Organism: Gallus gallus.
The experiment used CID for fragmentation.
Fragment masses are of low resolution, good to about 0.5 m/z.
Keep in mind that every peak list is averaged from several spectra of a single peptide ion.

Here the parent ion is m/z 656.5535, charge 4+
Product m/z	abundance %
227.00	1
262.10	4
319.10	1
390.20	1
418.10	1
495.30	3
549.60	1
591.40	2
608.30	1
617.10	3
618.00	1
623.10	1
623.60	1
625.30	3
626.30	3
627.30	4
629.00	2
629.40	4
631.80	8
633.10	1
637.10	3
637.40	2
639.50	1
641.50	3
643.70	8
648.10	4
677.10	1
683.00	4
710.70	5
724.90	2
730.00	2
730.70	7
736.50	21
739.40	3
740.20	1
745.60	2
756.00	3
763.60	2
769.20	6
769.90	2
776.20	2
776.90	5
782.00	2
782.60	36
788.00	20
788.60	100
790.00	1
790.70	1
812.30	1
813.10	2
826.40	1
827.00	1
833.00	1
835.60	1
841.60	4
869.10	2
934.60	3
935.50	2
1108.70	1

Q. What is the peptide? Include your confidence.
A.
* TC(cam)GVC(cam)GNNDREKHNELLMPNHK (very high, 99%)

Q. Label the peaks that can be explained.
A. 495.30 -> y4, 626.30 -> y5 +M, 739.40 -> y6 +L, 769.20 -> y19+++, 788.00 -> y20+++ +G, 841.60 -> y21+++ +C(cam), 262.10 -> b2 +TC(cam), 756.00 -> b13-H2O++, 736.50 -> y12-H2O++ or y18+++

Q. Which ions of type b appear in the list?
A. b2.

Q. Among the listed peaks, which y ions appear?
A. y4, y5, y6, y19, y20 and y21.

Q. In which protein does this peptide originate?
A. Vitellogenin-1 (VTG1, P87498), residues 1777 to 1798.

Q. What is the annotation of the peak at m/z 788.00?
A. What appears at m/z 788.00 is y20+++, namely the last 20 residues (GVCGNNDREKHNELLMPNHK), charge 3+.